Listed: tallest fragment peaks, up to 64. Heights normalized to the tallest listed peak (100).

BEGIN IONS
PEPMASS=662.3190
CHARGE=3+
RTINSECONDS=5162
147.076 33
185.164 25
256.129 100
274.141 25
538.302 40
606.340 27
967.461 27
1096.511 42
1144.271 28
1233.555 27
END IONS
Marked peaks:
538.302,y4
967.461,y7 +WQD
1096.511,y8 +E
1233.555,y9 +H
274.141,b3 +SSV
256.129,b3-H2O
147.076,a2
Leading candidate: SSVLTYTHEWQDYVTR (90%)
Molecular formula: C89H129N23O29; Calculated mass: 1983.9327 Da; Precursor error: +1.3 ppm; Intensity explained: 79%; Bond coverage: 5 of 15; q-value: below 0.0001; Source protein: Isoleucine--tRNA ligase (ileS, A0A4Y4B5N8)

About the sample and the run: This one is from Microbacterium sp. Recorded for this sample: strain: Viu2A. Cleaved with trypsin. MS/MS acquired on Q Exactive HF.